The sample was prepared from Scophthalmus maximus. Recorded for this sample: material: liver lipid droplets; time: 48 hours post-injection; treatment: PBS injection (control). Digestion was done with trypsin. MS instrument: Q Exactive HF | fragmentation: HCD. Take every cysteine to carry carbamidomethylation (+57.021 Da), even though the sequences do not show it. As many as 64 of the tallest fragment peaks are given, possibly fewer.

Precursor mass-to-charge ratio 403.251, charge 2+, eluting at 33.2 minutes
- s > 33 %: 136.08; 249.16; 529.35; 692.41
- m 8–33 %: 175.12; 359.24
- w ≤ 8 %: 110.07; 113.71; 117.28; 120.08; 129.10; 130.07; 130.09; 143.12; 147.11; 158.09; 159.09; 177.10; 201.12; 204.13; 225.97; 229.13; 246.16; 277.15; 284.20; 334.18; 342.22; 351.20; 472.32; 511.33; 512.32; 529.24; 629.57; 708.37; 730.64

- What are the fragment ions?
  y(1): 175.12
y(2): 246.16
y(3): 359.24
y(4): 472.32
y(5): 529.35
y(6): 692.41
b(2): 277.15
b(3): 334.18
y(1)-NH3: 158.09
y(2)-NH3: 229.13
y(3)-NH3: 342.22
y(5)-NH3: 512.32
a(2): 249.16
int GLL: 284.20
immonium Y: 136.08

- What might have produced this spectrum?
  LYGLLAR
Conf.: 98%

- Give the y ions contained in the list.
  y1, y2, y3, y4, y5 and y6.

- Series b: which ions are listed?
  b2 and b3.